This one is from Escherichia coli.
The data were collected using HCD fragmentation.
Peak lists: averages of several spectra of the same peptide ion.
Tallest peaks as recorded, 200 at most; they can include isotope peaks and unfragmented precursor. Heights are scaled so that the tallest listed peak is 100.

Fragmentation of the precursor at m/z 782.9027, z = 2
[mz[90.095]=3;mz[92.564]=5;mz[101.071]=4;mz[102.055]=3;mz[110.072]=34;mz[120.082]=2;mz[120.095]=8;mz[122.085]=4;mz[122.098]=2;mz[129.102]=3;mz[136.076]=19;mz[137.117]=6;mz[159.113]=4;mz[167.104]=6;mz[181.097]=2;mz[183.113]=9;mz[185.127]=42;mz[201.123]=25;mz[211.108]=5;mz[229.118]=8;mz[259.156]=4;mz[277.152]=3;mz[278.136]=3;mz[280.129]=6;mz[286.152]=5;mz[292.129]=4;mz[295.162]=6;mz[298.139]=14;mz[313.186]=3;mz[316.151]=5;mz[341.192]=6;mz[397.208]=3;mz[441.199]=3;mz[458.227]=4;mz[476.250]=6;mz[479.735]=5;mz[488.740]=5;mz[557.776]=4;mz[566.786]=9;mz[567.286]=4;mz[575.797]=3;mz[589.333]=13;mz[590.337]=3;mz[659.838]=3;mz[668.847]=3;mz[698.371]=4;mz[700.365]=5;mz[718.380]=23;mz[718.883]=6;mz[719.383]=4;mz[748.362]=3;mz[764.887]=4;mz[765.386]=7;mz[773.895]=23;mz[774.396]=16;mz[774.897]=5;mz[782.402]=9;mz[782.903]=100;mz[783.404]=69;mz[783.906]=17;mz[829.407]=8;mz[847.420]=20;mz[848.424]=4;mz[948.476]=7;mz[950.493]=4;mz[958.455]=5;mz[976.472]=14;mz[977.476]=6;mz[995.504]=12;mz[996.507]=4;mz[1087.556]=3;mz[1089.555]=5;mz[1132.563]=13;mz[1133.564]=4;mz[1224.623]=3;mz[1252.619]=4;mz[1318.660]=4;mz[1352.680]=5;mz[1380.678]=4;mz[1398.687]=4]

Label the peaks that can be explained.
y1 = 185.127, y2 = 313.186, y3 = 476.250, y4 = 589.333, y8^2+ = 575.797, y10^2+ = 668.847, b2 = 229.118, b3 = 316.151, b6 = 718.380, b8 = 976.472, b8^2+ = 488.740, b9 = 1089.555, b10 = 1252.619, b11 = 1380.678, y10-H2O^2+ = 659.838, b2-H2O = 211.108, b3-H2O = 298.139, b4-H2O = 397.208, b8-H2O = 958.455, b8-H2O^2+ = 479.735, a1 = 102.055, a2 = 201.123, a8 = 948.476, a10 = 1224.623, a11 = 1352.680, parent-H2O^2+ = 773.895, parent^2+ = 782.903, int(IY) = 277.152, int(YQ) = 292.129, Q immonium = 101.071, H immonium = 110.072, Y immonium = 136.076, y4 isotope = 590.337, b6 isotope = 719.383, parent-H2O^2+ isotope = 774.396, parent-H2O^2+ 2nd isotope = 774.897, parent^2+ isotope = 783.404, parent^2+ 2nd isotope = 783.906, b8 isotope = 977.476

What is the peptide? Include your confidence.
EVSVHR(+10)EEIYQR(+10)
Probability correct: 99%
Other contenders: none in contention

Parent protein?
Carbon storage regulator (csrA, P69913), residues 39 to 50.

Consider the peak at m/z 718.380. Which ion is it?
Ion b6 is the peak at m/z 718.380: the first 6 residues (EVSVHR), charge 1+.